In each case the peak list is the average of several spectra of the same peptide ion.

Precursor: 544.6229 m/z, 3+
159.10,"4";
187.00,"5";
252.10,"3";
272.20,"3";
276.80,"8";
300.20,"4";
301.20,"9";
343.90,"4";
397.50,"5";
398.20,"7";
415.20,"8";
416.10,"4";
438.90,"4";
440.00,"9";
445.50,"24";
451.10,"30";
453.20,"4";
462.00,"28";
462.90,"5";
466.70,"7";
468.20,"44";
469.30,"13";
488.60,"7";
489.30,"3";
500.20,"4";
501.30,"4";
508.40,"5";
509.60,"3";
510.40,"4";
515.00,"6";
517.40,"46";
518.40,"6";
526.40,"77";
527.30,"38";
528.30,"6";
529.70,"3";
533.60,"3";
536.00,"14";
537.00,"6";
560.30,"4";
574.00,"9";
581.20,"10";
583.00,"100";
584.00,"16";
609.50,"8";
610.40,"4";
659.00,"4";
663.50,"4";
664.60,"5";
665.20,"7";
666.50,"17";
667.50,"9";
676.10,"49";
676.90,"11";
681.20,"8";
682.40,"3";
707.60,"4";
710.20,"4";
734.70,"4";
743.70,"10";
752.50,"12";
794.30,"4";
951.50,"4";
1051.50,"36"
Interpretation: Q[Gln->pyro-Glu]GIWIEKLEHNPGK
Match confidence: confident, 99%
PTMs: cyclisation to pyroglutamate on Q1
Elemental formula: C75H114N20O21
Explained intensity: 64%
Backbone bonds with an ion: 10 of 13
Source protein: Fumarate hydratase class I, aerobic (fumA, P0AC33)
Organism: Escherichia coli
Order taken from the database: Q1-I3, P12-G13
Fragment matches: y10 2+ = 583.00, y9 2+ = 526.40, y11 2+ = 676.10, y9-H2O 2+ = 517.40, b4 = 468.20, y9 = 1051.50, y11 3+ or b4-NH3 = 451.10, y8 2+ = 462.00, b11 2+ = 666.50, b4 M+1 = 469.30, b5 = 581.20, b13 2+ = 743.70, y10-H2O 2+ = 574.00, y3 = 301.20, y5 2+ = 276.80, y4 = 415.20, b10 2+ = 609.50, y6 = 681.20, immonium W = 159.10, y7 = 794.30, b8 = 951.50

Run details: The biological material was derived from Escherichia coli. The spectra were recorded with CID fragmentation. Fragment m/z values are accurate only to about 0.5.